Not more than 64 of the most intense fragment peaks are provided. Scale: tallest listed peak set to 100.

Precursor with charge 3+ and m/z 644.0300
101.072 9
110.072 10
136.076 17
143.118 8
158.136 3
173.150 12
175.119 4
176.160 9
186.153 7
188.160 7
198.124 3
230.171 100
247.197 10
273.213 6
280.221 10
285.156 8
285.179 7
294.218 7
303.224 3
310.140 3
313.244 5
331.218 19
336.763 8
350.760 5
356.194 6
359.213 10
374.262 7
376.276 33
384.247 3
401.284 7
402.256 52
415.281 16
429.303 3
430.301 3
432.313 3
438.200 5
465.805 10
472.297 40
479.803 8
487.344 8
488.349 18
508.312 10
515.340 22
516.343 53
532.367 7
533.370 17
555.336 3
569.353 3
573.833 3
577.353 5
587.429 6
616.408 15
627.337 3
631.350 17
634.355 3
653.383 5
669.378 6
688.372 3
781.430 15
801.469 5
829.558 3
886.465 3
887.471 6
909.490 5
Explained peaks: 376.276 y1, 653.383 y3, 587.429 b1, 294.218 b1 2+, 350.760 b2 2+, 829.558 b3, 415.281 b3 2+, 479.803 b4 2+, 508.312 b5 2+, 136.076 Y immonium, 230.171 cleaved tag
Match: (+229.16)-K(+229.16)LEEGM(+15.99)DNYK(+229.16) (good, 90%)
Mass error: +10.1 ppm
Intensity explained: 29%
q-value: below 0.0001
Measured neutral mass: 1929.068 Da
Order taken from the database: M6-D7, N8-Y9

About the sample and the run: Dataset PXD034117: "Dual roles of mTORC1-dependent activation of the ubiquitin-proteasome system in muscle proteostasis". The sample comes from Mus musculus. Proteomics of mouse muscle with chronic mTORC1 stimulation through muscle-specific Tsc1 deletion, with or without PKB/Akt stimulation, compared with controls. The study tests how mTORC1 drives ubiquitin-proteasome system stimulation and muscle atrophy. Sample conditions: material: skeletal muscle. Protease: trypsin. Run on Q Exactive HF.